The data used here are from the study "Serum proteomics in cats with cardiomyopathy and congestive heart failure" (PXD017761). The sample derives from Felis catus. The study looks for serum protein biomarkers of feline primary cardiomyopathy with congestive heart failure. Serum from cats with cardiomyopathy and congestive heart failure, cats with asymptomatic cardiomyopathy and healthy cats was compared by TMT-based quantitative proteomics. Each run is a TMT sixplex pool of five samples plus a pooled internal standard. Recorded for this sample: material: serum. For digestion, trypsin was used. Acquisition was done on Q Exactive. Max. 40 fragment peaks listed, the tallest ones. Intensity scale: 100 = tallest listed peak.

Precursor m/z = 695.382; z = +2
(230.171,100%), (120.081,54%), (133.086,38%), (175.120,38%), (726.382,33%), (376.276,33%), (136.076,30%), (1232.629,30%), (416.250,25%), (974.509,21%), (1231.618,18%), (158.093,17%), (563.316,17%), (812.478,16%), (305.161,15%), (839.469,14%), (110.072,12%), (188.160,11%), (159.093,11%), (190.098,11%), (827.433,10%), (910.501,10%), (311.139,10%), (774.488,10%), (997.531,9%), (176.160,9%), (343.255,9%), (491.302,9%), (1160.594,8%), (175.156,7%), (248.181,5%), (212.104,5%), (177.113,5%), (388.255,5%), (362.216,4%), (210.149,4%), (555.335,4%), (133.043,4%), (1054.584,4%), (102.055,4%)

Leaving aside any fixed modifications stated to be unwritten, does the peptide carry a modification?
Yes. To report: a TMT 6/10/11-plex tag on the N-terminus.

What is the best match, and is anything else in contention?
[TMT6plex]-WFYIASAFR (very strong)

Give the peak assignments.
immonium F = 120.081, immonium Y = 136.076, y_1-NH3 = 158.093, immonium W = 159.093, y_1 = 175.120, cleaved tag = 230.171, y_2-NH3 = 305.161, int FY = 311.139, a_1 = 388.255, b_1 = 416.250, b_2 = 563.316, b_3 = 726.382, y_7 = 827.433, b_4 = 839.469, b_5 = 910.501, y_8 = 974.509, b_6 = 997.531

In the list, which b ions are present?
b1, b2, b3, b4, b5 and b6.

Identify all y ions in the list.
y1, y7 and y8.